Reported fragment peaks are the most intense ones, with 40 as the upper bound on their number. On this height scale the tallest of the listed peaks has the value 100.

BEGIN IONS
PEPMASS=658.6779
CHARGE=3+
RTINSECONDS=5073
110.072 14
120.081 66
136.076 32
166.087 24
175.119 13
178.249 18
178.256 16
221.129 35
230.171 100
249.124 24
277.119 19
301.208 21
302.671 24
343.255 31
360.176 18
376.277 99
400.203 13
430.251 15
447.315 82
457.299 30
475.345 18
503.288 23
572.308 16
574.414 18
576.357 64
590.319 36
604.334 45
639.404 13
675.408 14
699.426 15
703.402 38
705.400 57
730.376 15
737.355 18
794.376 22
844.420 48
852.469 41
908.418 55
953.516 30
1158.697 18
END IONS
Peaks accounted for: immonium F = 120.08, internal-TF-CO = 221.13, cleaved tag = 230.17, internal-TF = 249.12, internal-FE = 277.12, b1 = 343.26, y1 = 376.28, y2 = 447.32, b2 = 503.29, b3-H2O = 572.31, y3 = 576.36, b3 = 590.32, y4 = 705.40, b5-CH4SO = 730.38, b4 = 737.36, b5 = 794.38, b6-CH4SO = 844.42, y5 = 852.47, b6 = 908.42, y6 = 953.52
Top candidate: [TMT6plex]-LC[Carbamidomethyl]SM[Oxidation]GNITFEEAK[TMT6plex], 0.99
Modifications: a TMT 6/10/11-plex tag on the N-terminus, carbamidomethylation on C2, oxidation on M4 and a TMT 6/10/11-plex tag on K13
Monoisotopic mass: 1973.0004 Da
Explained intensity: 68%
Bond coverage: 12 of 12
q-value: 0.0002
Protein: Ubiquitin-associated-domain-containing protein (Dhaf_2232, B8FSQ4)
Residues whose order the peaks leave open: none

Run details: Sample source (organism): Desulfitobacterium hafniense DCB-2. Conditions of this sample: strain: DCB-2; material: cells; extract: OFF-Gel peptide fraction; fraction: 02. Proteins were proteolysed with trypsin. Acquired on Orbitrap Fusion Lumos with HCD.